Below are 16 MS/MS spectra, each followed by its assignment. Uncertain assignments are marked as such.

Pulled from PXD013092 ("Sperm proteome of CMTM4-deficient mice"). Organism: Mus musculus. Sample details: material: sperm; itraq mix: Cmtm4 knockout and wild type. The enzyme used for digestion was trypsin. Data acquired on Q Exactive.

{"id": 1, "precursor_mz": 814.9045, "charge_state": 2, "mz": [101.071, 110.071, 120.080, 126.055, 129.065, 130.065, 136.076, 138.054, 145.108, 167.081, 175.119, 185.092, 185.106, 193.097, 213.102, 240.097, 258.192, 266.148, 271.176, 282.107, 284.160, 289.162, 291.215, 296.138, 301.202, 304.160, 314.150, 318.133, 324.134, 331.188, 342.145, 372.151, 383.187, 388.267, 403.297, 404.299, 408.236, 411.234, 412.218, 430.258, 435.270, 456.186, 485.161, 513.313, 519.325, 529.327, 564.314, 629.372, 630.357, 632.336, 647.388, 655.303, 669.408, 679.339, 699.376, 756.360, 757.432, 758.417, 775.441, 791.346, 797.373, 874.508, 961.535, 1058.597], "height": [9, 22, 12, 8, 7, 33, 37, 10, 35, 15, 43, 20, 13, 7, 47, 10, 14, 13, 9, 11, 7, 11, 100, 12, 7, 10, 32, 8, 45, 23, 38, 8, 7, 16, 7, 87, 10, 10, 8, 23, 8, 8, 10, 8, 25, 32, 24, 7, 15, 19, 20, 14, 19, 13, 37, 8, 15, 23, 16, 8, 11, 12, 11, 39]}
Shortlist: not identified

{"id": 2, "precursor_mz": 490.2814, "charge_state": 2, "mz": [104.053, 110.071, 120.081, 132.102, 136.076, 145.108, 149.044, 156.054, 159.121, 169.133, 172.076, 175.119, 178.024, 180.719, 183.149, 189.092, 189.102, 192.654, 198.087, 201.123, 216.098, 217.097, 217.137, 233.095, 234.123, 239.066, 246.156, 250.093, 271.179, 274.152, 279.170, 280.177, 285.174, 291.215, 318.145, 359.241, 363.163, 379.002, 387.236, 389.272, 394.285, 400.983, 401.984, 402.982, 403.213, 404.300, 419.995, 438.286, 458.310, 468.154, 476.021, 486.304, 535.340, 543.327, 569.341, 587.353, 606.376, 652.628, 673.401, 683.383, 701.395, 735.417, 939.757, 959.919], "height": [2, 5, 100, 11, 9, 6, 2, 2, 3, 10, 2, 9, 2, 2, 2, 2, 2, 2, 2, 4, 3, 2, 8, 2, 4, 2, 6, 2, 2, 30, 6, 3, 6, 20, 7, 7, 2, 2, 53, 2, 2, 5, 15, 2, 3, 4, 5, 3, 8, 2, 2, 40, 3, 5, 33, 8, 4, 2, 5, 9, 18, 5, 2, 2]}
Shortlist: not identified

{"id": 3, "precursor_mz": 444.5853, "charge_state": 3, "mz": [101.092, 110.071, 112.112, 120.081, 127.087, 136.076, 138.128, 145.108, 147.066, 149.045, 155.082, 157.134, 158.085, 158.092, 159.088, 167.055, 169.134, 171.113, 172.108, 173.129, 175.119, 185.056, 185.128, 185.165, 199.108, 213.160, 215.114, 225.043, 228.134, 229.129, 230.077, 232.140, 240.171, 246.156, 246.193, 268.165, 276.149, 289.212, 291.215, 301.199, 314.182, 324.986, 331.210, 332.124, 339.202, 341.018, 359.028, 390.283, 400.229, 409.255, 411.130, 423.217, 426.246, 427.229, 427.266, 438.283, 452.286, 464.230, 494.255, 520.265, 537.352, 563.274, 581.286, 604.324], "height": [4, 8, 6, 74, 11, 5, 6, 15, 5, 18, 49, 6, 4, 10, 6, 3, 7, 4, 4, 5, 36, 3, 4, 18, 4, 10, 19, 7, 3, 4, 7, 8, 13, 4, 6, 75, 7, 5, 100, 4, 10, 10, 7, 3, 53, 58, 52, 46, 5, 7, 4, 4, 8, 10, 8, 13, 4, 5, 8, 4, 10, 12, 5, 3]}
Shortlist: no reliable match

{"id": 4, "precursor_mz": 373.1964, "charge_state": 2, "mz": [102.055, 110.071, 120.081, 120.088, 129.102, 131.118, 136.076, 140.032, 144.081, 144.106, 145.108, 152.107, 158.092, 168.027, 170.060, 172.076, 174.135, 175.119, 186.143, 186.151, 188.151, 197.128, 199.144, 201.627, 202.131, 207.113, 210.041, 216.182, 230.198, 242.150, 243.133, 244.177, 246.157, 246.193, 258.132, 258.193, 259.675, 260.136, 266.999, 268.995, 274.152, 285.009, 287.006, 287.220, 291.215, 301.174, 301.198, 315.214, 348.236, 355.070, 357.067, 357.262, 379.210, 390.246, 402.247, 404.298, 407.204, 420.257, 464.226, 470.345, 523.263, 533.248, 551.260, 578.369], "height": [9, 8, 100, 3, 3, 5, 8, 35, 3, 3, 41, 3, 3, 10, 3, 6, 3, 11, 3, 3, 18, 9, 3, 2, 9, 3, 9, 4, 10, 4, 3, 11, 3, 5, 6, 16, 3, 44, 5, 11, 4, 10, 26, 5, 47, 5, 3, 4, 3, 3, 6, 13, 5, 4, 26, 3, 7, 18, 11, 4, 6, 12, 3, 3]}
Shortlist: unassigned

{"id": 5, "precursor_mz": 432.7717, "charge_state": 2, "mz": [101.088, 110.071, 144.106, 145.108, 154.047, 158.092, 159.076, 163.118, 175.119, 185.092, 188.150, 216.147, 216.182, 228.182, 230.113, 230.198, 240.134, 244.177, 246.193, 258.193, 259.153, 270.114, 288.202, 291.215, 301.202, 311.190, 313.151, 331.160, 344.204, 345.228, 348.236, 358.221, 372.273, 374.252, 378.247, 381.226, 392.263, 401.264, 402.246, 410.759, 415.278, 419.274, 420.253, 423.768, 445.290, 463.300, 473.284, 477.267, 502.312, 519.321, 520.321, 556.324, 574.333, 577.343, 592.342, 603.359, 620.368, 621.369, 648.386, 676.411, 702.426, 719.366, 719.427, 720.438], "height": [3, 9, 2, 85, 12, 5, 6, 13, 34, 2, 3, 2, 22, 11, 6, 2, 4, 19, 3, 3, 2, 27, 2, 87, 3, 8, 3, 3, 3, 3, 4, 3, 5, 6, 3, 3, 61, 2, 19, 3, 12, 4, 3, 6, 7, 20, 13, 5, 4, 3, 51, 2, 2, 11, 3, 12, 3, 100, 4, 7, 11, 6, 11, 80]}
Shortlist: unidentified

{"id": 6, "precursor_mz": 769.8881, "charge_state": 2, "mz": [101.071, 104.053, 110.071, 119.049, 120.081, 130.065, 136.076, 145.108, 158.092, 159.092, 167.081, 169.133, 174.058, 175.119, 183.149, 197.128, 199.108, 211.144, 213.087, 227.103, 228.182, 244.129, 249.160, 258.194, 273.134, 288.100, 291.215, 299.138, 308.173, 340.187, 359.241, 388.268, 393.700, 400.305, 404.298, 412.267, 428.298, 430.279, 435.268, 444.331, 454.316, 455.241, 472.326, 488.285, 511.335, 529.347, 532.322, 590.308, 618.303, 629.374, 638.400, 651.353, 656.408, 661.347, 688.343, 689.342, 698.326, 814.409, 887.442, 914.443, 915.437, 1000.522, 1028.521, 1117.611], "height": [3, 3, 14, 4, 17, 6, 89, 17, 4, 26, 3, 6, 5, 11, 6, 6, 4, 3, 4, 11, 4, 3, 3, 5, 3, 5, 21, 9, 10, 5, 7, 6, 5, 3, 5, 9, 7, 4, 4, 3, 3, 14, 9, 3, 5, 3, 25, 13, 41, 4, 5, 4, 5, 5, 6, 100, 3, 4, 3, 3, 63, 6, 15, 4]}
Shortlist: no confident match

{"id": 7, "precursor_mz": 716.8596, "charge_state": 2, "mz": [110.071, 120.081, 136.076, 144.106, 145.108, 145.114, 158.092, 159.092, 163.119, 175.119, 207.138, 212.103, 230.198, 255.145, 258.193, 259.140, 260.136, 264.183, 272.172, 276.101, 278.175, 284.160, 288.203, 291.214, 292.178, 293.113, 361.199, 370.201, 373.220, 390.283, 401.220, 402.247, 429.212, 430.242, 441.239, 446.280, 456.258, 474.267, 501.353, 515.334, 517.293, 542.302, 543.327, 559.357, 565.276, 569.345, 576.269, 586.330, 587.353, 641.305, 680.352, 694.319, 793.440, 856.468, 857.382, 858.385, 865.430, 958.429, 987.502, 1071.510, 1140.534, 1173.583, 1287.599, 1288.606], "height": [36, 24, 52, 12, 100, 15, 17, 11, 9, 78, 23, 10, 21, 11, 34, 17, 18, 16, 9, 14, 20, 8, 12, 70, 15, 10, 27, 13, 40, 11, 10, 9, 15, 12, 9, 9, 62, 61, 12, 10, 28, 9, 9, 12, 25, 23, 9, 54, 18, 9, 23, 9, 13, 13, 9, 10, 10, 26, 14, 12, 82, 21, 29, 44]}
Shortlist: no confident match

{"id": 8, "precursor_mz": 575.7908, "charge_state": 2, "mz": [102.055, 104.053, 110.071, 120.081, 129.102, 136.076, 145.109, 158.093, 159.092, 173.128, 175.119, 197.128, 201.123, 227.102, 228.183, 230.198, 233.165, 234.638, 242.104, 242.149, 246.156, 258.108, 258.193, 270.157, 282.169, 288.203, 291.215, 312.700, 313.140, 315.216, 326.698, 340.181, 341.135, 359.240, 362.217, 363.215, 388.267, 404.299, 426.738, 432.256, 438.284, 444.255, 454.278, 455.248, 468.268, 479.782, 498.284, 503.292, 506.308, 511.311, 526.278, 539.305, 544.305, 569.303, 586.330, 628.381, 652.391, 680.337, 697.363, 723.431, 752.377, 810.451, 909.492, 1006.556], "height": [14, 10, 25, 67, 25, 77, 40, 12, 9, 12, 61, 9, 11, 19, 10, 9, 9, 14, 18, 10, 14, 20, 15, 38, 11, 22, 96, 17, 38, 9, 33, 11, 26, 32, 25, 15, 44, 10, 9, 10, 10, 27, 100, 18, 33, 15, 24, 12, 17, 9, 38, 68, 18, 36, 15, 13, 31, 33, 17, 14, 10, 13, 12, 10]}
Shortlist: unassigned

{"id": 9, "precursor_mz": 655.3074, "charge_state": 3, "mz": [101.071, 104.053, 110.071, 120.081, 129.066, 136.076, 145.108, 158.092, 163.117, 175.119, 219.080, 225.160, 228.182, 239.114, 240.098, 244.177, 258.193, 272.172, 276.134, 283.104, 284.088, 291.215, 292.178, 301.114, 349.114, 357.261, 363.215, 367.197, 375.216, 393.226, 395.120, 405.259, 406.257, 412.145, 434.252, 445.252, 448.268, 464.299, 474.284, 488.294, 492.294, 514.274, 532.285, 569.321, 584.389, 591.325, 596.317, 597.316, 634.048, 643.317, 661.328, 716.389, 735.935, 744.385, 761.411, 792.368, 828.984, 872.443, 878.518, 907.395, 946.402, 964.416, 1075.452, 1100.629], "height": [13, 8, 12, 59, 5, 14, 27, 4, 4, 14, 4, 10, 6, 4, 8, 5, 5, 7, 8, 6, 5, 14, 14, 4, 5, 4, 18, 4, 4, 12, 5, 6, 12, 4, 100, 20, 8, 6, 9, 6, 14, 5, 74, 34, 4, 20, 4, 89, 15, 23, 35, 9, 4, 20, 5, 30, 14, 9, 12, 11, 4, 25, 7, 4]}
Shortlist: no peptide assigned

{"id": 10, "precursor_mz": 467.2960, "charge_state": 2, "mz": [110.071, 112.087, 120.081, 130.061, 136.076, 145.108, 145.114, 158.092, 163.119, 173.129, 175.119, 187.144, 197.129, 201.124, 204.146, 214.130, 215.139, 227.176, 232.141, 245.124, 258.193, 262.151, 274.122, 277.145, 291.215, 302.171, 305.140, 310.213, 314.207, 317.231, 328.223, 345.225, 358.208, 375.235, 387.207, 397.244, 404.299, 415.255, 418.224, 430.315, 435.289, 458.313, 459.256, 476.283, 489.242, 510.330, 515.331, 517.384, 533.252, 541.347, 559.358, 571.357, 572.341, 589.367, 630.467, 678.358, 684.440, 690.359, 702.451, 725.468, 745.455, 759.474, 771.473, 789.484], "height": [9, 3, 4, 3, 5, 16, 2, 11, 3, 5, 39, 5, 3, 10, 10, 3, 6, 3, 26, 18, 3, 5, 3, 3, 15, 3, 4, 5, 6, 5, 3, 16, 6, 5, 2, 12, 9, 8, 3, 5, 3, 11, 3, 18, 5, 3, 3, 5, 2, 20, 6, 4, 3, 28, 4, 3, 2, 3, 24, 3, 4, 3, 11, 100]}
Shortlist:
- [iTRAQ4plex]-SILTISR (prob. 90%)
PTMs: an iTRAQ 4-plex tag on the N-terminus | Formula: C38[13C]3H76N11[15N]O12 | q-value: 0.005 | Source protein: Methionine--tRNA ligase, cytoplasmic (Mars1, Q68FL6) | Protein positions: 709-715
Ions assigned: 175.119 is y(1); 262.151 is y(2); 375.235 is y(3); 476.283 is y(4); 589.367 is y(5); 702.451 is y(6); 232.141 is b(1); 345.225 is b(2); 458.313 is b(3); 559.358 is b(4); 759.474 is b(6); 158.092 is y(1)-NH3; 245.124 is y(2)-NH3; 358.208 is y(3)-NH3; 459.256 is y(4)-NH3; 571.357 is y(5)-H2O; 572.341 is y(5)-NH3; 684.440 is y(6)-H2O; 541.347 is b(4)-H2O; 204.146 is a(1); 317.231 is a(2); 430.315 is a(3); 173.129 is IS-CO internal; 187.144 is LT-CO internal; 197.129 is LT-H2O internal; 201.124 is IS internal; 215.139 is LT internal; 227.176 is IL internal; 302.171 is TIS internal; 310.213 is ILT-H2O internal; 328.223 is ILT internal; 415.255 is LTIS internal; 112.087 is Imm-R-NH3; 145.108 is intact tag

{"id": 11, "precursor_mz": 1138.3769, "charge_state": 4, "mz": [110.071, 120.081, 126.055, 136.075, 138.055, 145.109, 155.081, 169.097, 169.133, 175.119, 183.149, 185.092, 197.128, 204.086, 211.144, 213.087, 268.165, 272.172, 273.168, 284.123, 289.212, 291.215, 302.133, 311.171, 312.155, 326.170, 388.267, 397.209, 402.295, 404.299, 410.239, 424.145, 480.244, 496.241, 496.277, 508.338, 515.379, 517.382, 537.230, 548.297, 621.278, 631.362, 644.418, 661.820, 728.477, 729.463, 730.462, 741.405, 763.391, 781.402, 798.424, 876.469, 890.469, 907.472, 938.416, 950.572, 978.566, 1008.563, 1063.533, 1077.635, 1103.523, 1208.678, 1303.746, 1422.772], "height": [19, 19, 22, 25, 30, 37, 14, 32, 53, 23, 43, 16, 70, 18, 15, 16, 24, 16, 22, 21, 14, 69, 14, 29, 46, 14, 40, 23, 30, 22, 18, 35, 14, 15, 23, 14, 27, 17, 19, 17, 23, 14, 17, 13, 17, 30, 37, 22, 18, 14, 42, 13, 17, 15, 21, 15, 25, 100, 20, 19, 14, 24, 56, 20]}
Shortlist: not identified

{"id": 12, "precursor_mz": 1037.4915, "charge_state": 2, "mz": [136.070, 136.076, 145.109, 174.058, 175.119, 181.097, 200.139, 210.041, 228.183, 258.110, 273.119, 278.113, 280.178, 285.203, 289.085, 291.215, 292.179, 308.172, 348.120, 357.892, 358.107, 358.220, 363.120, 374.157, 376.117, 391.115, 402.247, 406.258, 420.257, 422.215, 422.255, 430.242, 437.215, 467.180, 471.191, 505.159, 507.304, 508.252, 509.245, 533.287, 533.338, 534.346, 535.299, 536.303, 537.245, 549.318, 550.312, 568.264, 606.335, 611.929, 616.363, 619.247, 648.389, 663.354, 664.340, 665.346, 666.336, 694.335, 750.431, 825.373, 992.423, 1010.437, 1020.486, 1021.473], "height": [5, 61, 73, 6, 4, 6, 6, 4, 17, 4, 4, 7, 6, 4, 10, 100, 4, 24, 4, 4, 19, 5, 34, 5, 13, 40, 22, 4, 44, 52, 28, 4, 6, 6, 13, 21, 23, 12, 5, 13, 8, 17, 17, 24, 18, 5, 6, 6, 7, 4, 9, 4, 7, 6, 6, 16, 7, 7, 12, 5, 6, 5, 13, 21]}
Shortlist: not identified

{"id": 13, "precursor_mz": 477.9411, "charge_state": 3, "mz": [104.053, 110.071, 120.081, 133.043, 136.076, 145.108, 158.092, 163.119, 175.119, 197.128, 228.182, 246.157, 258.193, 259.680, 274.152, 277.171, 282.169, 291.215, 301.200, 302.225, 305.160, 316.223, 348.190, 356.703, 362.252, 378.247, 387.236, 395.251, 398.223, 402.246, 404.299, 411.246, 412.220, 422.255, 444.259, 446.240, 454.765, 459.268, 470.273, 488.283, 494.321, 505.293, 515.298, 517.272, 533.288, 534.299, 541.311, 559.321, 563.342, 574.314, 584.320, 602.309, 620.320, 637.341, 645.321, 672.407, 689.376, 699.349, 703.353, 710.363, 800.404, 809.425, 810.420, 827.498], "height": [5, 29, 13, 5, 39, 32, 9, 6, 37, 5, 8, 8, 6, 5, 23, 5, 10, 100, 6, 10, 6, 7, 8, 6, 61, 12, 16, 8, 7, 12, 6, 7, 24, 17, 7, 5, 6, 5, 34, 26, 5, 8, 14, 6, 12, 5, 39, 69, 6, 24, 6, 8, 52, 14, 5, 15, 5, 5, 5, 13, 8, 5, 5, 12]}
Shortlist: unknown

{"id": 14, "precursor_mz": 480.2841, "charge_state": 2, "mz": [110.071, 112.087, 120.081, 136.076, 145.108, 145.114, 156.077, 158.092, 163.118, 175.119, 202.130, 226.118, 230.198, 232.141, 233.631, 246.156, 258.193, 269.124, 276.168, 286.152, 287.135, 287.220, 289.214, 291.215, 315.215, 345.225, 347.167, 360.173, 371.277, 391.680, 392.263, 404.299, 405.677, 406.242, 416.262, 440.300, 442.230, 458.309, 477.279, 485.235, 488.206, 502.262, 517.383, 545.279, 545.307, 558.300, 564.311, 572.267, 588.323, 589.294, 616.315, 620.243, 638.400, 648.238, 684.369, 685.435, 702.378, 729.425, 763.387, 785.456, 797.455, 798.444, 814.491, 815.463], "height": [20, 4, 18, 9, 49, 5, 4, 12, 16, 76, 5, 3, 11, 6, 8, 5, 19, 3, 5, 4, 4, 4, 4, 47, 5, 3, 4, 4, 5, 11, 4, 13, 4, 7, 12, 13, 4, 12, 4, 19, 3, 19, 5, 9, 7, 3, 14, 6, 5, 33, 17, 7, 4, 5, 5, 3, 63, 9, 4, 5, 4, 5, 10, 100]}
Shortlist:
- [iTRAQ4plex]-LLSPTER (prob. 55%)
- other (prob. 45%)
Ions assigned: 175.119 is y(1); 502.262 is y(4); 589.294 is y(5); 702.378 is y(6); 258.193 is b(1); 371.277 is b(2); 458.309 is b(3); 785.456 is b(6); 158.092 is y(1)-NH3; 286.152 is y(2)-H2O; 287.135 is y(2)-NH3; 485.235 is y(4)-NH3; 572.267 is y(5)-NH3; 684.369 is y(6)-H2O; 440.300 is b(3)-H2O; 638.400 is b(5)-H2O; 230.198 is a(1); 112.087 is Imm-R-NH3; 145.108 is intact tag

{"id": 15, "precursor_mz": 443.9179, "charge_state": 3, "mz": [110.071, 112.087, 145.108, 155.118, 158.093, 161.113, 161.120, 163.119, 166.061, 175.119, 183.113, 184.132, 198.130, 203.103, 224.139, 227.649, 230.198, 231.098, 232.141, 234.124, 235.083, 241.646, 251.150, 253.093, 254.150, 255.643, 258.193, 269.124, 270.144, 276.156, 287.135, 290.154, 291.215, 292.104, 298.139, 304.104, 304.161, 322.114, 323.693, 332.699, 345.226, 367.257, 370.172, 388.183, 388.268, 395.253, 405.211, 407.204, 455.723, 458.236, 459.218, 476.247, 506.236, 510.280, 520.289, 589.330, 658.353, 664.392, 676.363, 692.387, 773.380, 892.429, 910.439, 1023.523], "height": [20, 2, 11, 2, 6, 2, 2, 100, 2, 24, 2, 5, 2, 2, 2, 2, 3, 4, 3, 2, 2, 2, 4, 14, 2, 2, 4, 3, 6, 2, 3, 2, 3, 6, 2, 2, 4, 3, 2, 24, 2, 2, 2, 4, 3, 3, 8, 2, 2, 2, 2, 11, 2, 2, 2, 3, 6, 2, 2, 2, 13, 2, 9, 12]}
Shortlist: unknown

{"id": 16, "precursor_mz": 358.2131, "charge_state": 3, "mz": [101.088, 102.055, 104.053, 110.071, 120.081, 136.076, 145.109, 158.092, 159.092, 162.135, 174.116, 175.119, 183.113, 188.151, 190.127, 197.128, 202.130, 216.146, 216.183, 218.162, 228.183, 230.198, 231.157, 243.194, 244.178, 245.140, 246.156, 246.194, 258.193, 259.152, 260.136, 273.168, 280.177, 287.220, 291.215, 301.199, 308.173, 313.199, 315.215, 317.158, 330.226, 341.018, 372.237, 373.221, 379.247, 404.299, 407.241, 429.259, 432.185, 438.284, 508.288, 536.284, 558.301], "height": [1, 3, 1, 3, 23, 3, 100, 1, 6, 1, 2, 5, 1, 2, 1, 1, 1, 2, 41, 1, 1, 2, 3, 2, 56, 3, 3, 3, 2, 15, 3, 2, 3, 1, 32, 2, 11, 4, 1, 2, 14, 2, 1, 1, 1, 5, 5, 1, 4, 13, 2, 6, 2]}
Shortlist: no peptide assigned